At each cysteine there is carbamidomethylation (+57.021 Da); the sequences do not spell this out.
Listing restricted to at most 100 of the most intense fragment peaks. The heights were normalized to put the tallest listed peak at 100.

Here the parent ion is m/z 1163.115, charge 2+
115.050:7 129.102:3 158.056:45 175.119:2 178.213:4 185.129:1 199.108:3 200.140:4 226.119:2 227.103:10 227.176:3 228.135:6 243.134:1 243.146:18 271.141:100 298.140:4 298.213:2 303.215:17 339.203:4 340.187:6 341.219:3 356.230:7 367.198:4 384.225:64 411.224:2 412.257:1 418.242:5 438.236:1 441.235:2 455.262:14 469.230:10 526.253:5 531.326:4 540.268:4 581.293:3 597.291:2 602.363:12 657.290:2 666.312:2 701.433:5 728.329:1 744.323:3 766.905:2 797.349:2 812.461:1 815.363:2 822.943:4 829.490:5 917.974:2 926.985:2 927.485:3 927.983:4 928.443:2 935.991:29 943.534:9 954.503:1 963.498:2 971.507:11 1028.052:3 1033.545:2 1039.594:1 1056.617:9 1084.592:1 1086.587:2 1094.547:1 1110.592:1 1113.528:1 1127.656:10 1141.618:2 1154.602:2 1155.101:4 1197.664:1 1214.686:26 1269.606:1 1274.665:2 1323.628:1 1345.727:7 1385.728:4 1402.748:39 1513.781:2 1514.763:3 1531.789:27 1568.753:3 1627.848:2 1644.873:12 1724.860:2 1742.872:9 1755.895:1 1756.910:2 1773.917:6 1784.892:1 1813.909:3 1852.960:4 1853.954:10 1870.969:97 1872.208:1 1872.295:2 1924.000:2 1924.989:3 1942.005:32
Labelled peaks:
mz,ion
303.22,y2 +RK
418.24,y3 +D
531.33,y4 +I
602.36,y5 +A
701.43,y6 +V
829.49,y7 +Q
943.53,y8 +N
1056.62,y9 +L
1127.66,y10 +A
1214.69,y11 +S
1345.73,y12 +M
1402.75,y13 +G
1531.79,y14 +E
1644.87,y15 +L
822.94,y15++
1773.92,y16 +E
1870.97,y17 +P
935.99,y17++
1942.01,y18 +A
971.51,y18++
1028.05,y19++ +I
1084.59,y20++ +I
1269.61,b12
129.10,y1-H2O
812.46,y7-NH3
1039.59,y9-NH3
1197.66,y11-NH3
1385.73,y13-NH3
1513.78,y14-H2O
1514.76,y14-NH3
1627.85,y15-NH3
1755.90,y16-H2O
1852.96,y17-H2O
1853.95,y17-NH3
926.99,y17-H2O++
1924.00,y18-H2O
1924.99,y18-NH3
243.13,a2
1154.60,precursor-NH3++
185.13,IA internal
199.11,PE-CO internal
200.14,LN-CO internal
227.10,PE internal
227.18,II internal
228.14,LN internal
298.14,APE internal
298.21,IIA internal
340.19,PEL internal
411.22,IAPE internal
412.26,QVAI internal
455.26,LNQV internal
469.23,PELE internal
526.25,PELEG internal
657.29,PELEGM internal
927.49,y17-H2O++ 13C
927.98,y17-H2O++ 13C2
1155.10,precursor-NH3++ 13C
1756.91,y16-H2O 13C
Peptide: [+42.0106]-N[+0.9840]IIAPELEGMSALNQVAIDRK
P(correct): 99%
Modifications: acetylation on the N-terminus and deamidation on N1; Molecular formula: C100H169N27O34S; Matched intensity: 61%; Bond coverage: 19 of 20; Order not fixed by the main ion series: R20-K21

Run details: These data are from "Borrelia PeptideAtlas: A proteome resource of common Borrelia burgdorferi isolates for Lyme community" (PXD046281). In terms of species, the sample is from Borreliella burgdorferi. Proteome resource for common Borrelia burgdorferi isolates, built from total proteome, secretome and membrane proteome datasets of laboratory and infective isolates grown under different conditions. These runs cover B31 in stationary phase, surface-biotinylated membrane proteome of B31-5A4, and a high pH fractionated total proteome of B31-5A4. Conditions of this sample: run type: fraction series; strain: B31-5A4; extract: total proteome, high pH reversed-phase fractionation; fraction: fraction 4.